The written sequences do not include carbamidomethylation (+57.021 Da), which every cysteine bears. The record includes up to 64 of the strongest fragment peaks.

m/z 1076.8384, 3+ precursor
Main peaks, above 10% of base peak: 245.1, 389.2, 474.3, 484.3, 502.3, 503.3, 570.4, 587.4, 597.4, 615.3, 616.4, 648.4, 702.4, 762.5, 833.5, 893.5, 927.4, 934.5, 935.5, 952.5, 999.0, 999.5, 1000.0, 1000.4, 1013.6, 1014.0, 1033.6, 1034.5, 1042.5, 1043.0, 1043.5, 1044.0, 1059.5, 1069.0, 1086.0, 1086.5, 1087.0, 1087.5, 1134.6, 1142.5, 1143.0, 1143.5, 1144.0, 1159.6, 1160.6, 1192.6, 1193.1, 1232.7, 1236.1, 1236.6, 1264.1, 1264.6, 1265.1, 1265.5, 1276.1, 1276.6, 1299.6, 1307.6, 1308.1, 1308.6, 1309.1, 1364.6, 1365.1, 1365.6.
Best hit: GSDELLSGSVLSSPNSNMSSM[+15.9949]VVTANGNDSKK, likely, 65%; GSDELLSGSVLSSPNSNM[+15.9949]SSMVVTANGNDSKK, unlikely, 25%
Precursor neutral mass: 3227.493 Da
Labelled peaks, assuming the first:
mz,ion
1308.1,y26++
1143.0,y22++
1264.6,y25++
934.5,y9+
502.3,b5+
1364.6,y27++
1033.6,y10+
389.2,b4+
999.0,y19++
1236.1,y24++
935.5,y9+ isotope
1086.0,y21++
615.3,b6+
1042.5,y20++
474.3,a5+
833.5,y8+
927.4,b10-H2O+
702.4,b7+
484.3,b5-H2O+
762.5,y7+
587.4,a6+
648.4,y6+
597.4,b6-H2O+
503.3,b5+ isotope
893.5,y17++
1232.7,b13+
616.4,b6+ isotope

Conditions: Species: Homo sapiens. Digestion of the proteins employed trypsin. Which instrument and fragmentation? Orbitrap Fusion Lumos and HCD. MS2 resolution: low (0.5 m/z tolerance).